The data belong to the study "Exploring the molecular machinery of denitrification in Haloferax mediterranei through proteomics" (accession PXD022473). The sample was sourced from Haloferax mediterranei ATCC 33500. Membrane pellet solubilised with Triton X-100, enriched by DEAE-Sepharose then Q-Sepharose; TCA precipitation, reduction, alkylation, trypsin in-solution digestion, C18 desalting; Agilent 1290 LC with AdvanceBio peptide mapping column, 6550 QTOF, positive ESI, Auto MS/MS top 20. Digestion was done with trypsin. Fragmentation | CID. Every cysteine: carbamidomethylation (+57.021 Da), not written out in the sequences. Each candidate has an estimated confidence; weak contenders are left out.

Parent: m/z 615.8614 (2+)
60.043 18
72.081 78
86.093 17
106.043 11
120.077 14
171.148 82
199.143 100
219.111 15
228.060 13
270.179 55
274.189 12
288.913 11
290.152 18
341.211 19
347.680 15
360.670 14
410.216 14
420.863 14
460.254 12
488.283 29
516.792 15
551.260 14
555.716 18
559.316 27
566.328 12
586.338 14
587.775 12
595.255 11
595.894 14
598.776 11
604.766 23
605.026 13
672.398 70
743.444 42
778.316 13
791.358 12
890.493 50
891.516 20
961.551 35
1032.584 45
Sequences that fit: {"VVAAFALADVVR": 0.99}
Theoretical neutral mass: 1229.7132 Da | Mass error: -4.0 ppm | Explained intensity: 69% | Observed mass: 1229.708 Da | Order not fixed by the main ion series: D9-V10, V11-R12
Marked peaks: 274.189 is y2, 890.493 is y8, 961.551 is y9, 1032.584 is y10, 516.792 is y10^2, 566.328 is y11^2, 199.143 is b2, 270.179 is b3, 341.211 is b4, 488.283 is b5, 559.316 is b6, 672.398 is b7, 743.444 is b8, 171.148 is a2, 219.111 is internal-AF, 72.081 is Imm-V, 86.093 is Imm-L/I, 120.077 is Imm-F